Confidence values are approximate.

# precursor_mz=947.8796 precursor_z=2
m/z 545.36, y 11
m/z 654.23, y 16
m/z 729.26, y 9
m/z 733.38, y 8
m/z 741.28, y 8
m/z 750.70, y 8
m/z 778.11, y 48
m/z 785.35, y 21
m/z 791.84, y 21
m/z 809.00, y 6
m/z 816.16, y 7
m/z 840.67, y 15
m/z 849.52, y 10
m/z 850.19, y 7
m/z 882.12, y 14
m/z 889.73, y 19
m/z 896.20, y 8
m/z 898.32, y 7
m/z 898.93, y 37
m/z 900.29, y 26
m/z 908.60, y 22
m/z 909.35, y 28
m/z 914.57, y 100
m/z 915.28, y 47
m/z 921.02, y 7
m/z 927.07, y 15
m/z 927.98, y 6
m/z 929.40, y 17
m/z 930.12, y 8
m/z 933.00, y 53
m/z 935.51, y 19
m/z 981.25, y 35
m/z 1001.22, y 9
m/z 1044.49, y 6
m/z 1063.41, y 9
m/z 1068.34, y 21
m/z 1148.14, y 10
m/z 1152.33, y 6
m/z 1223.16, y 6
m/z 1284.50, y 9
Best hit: TINS[Phospho]DSESPVMSSDSMK
Assignment confidence: 0.55
Alternative assignments: TINSDS[Phospho]ESPVMSSDSMK (confidence 0.20); TINSDSES[Phospho]PVMSSDSMK (confidence 0.10)
Measured neutral mass: 1893.745 Da
Matched peaks (first sequence):
ion	m/z
y6	654.23
y7	785.35
y9	981.25
y10	1068.34
y12	1284.50
y15++	840.67
b8	914.57
y15-H3PO4++	791.84
b7-H3PO4	729.26
b8-H3PO4	816.16
b8-H2O	896.20
precursor-H3PO4++	898.93

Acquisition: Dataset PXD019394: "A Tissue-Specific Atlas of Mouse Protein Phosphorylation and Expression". This one is from Mus musculus. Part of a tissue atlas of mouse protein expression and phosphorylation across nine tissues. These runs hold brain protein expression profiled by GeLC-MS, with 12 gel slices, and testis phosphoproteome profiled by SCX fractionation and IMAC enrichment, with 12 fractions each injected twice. Recorded for this sample: run type: fraction series; material: testis; extract: phosphopeptides, SCX-IMAC enrichment; fraction: 4. The sample was digested using trypsin. Which instrument and fragmentation? LTQ Orbitrap and CID. Low-resolution MS/MS; allow 0.5 m/z on fragment masses.